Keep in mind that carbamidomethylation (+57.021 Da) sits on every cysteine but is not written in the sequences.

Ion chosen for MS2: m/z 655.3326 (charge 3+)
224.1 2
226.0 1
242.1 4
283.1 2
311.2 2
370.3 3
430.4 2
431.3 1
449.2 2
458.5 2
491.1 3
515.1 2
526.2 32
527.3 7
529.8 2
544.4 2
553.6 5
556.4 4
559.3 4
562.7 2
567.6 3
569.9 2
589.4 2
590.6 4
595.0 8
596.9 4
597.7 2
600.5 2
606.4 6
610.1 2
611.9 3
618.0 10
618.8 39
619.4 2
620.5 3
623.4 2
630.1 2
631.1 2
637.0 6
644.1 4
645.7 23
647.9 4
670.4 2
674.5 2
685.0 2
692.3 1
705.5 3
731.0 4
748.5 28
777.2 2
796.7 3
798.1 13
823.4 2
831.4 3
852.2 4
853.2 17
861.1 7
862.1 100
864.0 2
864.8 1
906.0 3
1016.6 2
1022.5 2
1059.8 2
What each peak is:
  242.1 b(2)+
  370.3 b(3)+
  647.9 y(14)++
  748.5 y(16)++
  798.1 y(17)++
  853.2 y(18)-H2O++ or y(9)+
  861.1 b(18)++
  862.1 y(18)++
Potential peptides:
#1 IQQVSNPSGTVSSGGLGEPK and a sodium ion in place of a proton (+21.982 Da), position not fixed by the fragments - 0.40
Observed mass: 1962.976 Da

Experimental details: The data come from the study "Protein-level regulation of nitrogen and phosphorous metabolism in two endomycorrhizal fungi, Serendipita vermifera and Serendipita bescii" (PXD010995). The material is from Serendipita vermifera MAFF 305830. Recorded for this sample: method: 2D LC-MS/MS, LTQ Orbitrap. Enzyme used for proteolysis: trypsin. Fragment tolerance: 0.5 m/z.